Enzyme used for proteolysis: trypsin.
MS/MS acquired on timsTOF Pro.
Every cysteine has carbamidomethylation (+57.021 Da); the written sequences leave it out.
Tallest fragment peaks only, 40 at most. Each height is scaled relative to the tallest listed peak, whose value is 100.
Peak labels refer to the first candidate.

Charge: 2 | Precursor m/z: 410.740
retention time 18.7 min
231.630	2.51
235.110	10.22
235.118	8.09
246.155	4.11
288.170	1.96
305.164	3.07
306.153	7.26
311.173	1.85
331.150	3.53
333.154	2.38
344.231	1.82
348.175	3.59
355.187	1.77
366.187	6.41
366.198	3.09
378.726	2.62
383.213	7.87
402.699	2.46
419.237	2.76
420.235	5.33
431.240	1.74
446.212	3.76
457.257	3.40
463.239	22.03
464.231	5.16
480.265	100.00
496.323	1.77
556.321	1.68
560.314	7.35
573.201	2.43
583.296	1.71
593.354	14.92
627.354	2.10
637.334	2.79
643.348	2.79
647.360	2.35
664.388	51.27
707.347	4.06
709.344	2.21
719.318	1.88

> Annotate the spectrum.
480.265  y4
664.388  y6
463.239  y4-NH3
593.354  y5
235.118  int. PH
383.213  y3
306.153  int. PHA
366.187  y3-NH3
246.155  y2
419.237  int. AIPH
647.360  y6-NH3
288.170  b6++

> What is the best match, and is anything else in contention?
GVAIPHAR, near certain

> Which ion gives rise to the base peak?
Ion: y4. m/z: 480.265. Corresponds to the last 4 residues (PHAR), charge 1+.

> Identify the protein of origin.
Nitrogen regulatory IIA protein (CCNA_03710, A0A0H3CDT8), residues 87 to 94.

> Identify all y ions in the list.
y2, y3, y4, y5 and y6.